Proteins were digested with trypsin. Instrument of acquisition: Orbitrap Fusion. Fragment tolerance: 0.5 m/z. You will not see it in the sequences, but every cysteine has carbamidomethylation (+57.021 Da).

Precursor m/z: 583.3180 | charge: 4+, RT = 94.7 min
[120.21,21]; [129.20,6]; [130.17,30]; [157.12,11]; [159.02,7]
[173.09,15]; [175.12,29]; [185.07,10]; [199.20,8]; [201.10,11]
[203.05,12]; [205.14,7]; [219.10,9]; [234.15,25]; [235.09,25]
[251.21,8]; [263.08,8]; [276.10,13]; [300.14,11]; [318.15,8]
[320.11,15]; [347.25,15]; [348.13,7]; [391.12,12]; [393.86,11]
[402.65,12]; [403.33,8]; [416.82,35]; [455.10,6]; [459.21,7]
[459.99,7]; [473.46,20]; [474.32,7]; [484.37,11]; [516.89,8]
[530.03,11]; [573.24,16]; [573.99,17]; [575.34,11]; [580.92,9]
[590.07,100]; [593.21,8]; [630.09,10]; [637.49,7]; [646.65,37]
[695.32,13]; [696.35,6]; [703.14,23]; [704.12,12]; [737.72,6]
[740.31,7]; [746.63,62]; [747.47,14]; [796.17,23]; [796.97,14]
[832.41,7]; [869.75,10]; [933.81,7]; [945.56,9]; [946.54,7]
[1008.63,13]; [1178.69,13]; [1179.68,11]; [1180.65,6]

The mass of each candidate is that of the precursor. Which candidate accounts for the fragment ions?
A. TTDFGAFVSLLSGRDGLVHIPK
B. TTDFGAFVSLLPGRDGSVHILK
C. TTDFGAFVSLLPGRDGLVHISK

Answer: C
Matching b and y ions: 14 for A, 15 for B and 17 for C.

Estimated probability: 99%
Identified fragments:
immonium F	120.21
y(1)-H2O	129.20
y(1)-NH3	130.17
a(2)	175.12
b(2)-H2O	185.07
b(2)	203.05
y(2)	234.15
b(3)-H2O	300.14
b(3)	318.15
y(3)	347.25
y(11) 3+	393.86
y(4)	484.37
b(6)-H2O	575.34
y(11)-H2O 2+	580.92
y(11) 2+	590.07
b(6)	593.21
y(12)-H2O 2+	637.49
y(12) 2+	646.65
y(13) 2+	703.14
b(7)	740.31
y(14) 2+	746.63
y(15) 2+	796.17
y(16) 2+	869.75
y(18) 2+	933.81
y(11)	1178.69
y(11) M+1	1179.68